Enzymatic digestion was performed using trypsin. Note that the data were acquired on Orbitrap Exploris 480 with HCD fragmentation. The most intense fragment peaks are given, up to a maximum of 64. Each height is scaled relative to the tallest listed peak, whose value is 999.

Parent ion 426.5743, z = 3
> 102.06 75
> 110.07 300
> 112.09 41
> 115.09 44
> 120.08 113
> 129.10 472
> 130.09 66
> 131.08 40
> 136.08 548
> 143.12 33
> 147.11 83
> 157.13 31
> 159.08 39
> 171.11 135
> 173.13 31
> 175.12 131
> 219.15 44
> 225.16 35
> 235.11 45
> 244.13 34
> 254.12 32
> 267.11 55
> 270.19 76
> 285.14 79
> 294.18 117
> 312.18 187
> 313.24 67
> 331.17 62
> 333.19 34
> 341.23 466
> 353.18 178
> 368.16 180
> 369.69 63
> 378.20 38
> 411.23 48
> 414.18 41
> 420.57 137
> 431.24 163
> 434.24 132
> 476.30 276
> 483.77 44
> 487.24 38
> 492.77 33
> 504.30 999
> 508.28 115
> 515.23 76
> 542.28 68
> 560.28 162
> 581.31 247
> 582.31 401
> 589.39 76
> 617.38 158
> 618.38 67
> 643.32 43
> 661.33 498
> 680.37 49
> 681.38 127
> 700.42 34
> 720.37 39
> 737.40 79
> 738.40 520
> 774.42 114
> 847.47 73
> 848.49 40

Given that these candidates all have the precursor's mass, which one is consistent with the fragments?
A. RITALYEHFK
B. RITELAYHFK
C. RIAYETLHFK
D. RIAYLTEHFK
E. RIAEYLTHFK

D, i.e. RIAYLTEHFK. Totals of matched b and y ions: 7 for A, 6 for B, 9 for C, 13 for D and 7 for E.

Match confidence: confident, 99%
Fragment assignments: imm. E = 102.06 | imm. H = 110.07 | imm. R-17 = 112.09 | imm. F = 120.08 | y1-18 = 129.10 | y1-17 = 130.09 | imm. Y = 136.08 | y1 = 147.11 | int(AY) = 235.11 | int(EH) = 267.11 | b2 = 270.19 | int(HF) = 285.14 | y2 = 294.18 | a3 = 313.24 | y5^2 = 331.17 | b3 = 341.23 | int(TEH) = 368.16 | int(YLT) = 378.20 | int(EHF) = 414.18 | prec-18^3 = 420.57 | y3 = 431.24 | b8-18^2 = 483.77 | b8^2 = 492.77 | b4 = 504.30 | y4-18 = 542.28 | y4 = 560.28 | a5 = 589.39 | b5 = 617.38 | y5-18 = 643.32 | y5 = 661.33 | b6-18 = 700.42 | y6 = 774.42 | b7 = 847.47